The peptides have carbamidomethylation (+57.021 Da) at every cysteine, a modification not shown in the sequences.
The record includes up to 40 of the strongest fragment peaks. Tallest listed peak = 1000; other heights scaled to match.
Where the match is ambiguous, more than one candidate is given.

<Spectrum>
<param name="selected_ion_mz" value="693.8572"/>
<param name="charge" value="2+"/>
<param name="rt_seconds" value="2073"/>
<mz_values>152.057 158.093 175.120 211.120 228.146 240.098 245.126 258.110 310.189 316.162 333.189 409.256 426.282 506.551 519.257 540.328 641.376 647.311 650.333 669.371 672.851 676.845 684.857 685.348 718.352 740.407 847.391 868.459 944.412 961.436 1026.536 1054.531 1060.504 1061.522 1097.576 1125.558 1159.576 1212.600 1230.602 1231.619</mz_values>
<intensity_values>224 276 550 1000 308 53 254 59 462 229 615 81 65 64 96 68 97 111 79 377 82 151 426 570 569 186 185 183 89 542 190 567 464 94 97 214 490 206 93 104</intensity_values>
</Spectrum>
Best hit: ARVVNEAQGEASR
Certainty: near certain, 99%
Chemical formula: C55H95N21O21 | Calculated mass: 1385.7011 Da | From protein: Protein HflK (SPO1329, Q5LTT3) | Taxon: Ruegeria pomeroyi | Precursor neutral mass: 1385.700 Da | Residues whose order the peaks leave open: A1-R2, G9-E10
Peak identities:
ion	m/z
y1	175.120
y3	333.189
y5	519.257
y6	647.311
y7	718.352
y8	847.391
y9	961.436
y10	1060.504
y11	1159.576
b2	228.146
b4	426.282
b5	540.328
b6	669.371
b7	740.407
b8	868.459
b10	1054.531
b11	1125.558
b12	1212.600
y1-NH3	158.093
y2-NH3	245.126
y3-NH3	316.162
y9-NH3	944.412
b2-NH3	211.120
b3-NH3	310.189
b4-NH3	409.256
a6	641.376
a10	1026.536
a11	1097.576
precursor-H2O^2+	684.857
precursor-NH3^2+	685.348
internal-GEA-H2O	240.098
internal-GEA	258.110

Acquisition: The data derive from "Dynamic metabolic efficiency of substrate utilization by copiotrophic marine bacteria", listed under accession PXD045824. The study covers Alteromonas macleodii and Ruegeria pomeroyi DSS-3. Sample conditions: strain: DSS-3; material: cells; medium: acetate. Proteolysis: trypsin. What were the spectra measured on? Orbitrap Fusion.